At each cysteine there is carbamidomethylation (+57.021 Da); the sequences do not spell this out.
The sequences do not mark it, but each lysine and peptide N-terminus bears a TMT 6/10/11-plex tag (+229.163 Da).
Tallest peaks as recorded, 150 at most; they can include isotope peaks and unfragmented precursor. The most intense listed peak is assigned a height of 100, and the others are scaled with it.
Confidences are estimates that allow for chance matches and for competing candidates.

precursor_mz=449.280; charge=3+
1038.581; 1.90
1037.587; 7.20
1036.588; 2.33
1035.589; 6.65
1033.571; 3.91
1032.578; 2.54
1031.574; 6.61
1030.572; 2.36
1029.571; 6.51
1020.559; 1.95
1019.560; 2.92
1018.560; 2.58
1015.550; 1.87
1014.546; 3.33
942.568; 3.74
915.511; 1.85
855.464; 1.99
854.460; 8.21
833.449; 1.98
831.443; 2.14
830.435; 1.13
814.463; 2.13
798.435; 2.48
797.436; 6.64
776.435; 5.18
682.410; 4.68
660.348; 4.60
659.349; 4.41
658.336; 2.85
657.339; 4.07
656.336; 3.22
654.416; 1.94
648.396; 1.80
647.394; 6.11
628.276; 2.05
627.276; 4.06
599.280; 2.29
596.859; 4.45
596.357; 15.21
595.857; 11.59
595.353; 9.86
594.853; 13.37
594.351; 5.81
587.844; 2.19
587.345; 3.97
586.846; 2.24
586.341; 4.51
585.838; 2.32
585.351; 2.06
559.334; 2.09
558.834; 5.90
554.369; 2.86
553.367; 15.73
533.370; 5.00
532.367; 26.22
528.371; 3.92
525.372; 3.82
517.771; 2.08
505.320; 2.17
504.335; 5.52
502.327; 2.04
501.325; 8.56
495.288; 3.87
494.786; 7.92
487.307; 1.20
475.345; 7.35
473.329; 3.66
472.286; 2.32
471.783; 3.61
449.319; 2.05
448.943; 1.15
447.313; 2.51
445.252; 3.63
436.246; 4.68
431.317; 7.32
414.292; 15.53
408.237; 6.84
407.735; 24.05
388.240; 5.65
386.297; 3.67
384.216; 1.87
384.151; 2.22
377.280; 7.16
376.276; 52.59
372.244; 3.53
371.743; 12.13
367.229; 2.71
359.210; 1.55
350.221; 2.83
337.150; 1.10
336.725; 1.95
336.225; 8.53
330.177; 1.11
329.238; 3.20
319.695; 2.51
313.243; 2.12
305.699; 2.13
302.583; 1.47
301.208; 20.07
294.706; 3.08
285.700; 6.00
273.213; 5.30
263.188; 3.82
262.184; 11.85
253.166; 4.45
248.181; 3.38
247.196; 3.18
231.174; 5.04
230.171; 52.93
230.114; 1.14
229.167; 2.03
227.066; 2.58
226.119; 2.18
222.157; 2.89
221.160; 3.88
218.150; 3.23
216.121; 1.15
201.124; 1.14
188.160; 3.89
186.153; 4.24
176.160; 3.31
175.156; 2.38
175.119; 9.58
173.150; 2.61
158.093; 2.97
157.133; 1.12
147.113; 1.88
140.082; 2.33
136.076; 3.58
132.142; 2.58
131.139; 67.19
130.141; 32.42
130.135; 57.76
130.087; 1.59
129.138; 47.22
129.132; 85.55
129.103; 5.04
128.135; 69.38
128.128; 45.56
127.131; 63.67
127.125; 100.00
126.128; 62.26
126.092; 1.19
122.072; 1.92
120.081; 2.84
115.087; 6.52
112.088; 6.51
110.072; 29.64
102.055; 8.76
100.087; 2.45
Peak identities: 376.276 (y1); 475.345 (y2); 532.367 (y3); 647.394 (y4); 776.435 (y5); 301.208 (b1); 414.292 (b2); 285.700 (b3^2+); 350.221 (b4^2+); 814.463 (b5); 407.735 (b5^2+); 436.246 (b6^2+); 915.511 (y6-17); 553.367 (b3-17); 682.410 (b4-17); 797.436 (b5-17); 854.460 (b6-17); 273.213 (a1); 386.297 (a2); 102.055 (immonium E); 112.088 (immonium R-17); 230.171 (intact tag); 126.128 (tag reporter); 127.125 (tag reporter); 127.131 (tag reporter); 128.128 (tag reporter); 128.135 (tag reporter); 129.132 (tag reporter); 129.138 (tag reporter); 130.135 (tag reporter); 130.141 (tag reporter); 131.139 (tag reporter); 132.142 (tag reporter isotope); 231.174 (intact tag isotope); 377.280 (y1 isotope); 408.237 (b5^2+ isotope); 533.370 (y3 isotope); 554.369 (b3-17 isotope); 648.396 (y4 isotope); 798.435 (b5-17 isotope); 855.464 (b6-17 isotope)
Putative peptide: ALREDGVK
Posterior probability: 0.99
Next best: none
Modifications: only the fixed ones
Elemental formula: C53[13C]8H106N14[15N]2O17
Monoisotopic mass: 1344.8131 Da
Backbone bonds with an ion: 7 of 7
Observed mass: 1344.818 Da

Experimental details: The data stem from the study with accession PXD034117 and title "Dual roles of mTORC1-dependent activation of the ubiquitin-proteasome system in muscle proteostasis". The specimen is from Mus musculus. Conditions of this sample: material: skeletal muscle. Cleaved with trypsin. The mass spectrometer used for acquisition was Q Exactive HF.